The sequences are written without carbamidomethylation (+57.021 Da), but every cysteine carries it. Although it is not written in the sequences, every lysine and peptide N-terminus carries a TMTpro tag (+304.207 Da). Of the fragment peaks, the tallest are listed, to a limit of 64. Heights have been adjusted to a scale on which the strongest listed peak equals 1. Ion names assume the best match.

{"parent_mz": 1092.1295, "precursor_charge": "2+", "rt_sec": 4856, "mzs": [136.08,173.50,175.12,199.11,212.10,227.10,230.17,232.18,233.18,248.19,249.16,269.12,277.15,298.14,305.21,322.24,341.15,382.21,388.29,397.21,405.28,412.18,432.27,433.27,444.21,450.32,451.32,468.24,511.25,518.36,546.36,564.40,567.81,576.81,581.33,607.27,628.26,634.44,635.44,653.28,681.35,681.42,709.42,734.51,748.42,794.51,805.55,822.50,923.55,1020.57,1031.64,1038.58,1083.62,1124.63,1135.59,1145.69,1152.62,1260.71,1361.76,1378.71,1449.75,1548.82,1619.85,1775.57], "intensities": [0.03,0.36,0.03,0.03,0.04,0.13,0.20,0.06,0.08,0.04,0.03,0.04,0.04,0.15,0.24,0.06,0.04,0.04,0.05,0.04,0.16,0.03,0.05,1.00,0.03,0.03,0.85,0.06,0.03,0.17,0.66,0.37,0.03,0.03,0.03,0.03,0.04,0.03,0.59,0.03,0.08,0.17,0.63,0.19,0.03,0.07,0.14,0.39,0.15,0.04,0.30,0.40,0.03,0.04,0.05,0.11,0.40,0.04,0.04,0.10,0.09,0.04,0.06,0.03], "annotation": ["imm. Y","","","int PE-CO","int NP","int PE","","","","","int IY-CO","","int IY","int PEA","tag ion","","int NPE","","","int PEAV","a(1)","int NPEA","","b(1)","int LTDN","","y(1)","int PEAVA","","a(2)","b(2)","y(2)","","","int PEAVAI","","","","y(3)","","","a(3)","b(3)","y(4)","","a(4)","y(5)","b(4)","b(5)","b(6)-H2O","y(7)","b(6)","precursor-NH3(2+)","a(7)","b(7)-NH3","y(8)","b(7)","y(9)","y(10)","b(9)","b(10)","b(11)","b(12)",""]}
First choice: QIYLTDNPEAVAIK, confident
Modifications: only the fixed ones
Formula: C87[13C]14H165N19[15N]4O29
Mass error: -2.3 ppm
Matched intensity: 85%
Backbone bonds with an ion: 12 of 13
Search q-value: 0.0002
Taxon: Rattus norvegicus

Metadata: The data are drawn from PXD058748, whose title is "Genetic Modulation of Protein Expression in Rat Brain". Biological source: Rattus norvegicus. Sample conditions: material: whole brain. Protein cleavage by trypsin. Instrument: Orbitrap Fusion; fragmentation: HCD.